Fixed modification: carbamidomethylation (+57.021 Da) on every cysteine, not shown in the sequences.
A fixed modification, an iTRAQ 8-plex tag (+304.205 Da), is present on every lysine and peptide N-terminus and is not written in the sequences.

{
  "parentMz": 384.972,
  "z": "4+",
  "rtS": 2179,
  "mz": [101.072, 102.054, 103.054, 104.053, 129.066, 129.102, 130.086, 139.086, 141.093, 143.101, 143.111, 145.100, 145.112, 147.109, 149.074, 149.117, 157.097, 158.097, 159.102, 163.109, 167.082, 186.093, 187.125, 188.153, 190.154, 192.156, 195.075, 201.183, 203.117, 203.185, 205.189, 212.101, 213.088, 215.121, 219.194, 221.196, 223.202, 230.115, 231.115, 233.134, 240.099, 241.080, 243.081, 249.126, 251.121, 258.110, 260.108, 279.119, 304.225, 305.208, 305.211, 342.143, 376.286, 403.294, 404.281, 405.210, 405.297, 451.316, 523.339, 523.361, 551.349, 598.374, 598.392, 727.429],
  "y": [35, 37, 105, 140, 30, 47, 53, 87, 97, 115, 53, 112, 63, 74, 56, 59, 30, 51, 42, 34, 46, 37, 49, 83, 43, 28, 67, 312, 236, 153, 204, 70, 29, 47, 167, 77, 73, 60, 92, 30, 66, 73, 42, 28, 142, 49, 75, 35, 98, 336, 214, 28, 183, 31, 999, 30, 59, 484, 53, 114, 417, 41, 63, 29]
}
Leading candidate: VFMQEFK - 99%
Modified residues: only the fixed ones; Chemical formula: C58[13C]14H113N15[15N]2O17S; Monoisotopic mass: 1535.8631 Da; Explained intensity: 38%; Cleavages seen: 5 of 6; Observed mass: 1535.859 Da; Order not shown by the fragments: M3-Q4
Identified fragments:
  404.281 b1
  451.316 y1
  551.349 b2
  305.211 intact tag
  376.286 a1
  104.053 imm. M
  598.392 y2
  102.054 imm. E
  101.072 imm. Q
  727.429 y3

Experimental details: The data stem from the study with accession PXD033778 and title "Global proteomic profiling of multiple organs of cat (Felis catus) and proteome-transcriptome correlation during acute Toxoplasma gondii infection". Organism of origin: Felis catus. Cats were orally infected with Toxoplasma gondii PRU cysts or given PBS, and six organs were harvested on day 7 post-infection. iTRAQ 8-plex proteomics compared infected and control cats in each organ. Recorded for this sample: time: 7 days post-infection. Proteolysis: trypsin. Spectrometer: TripleTOF 5600.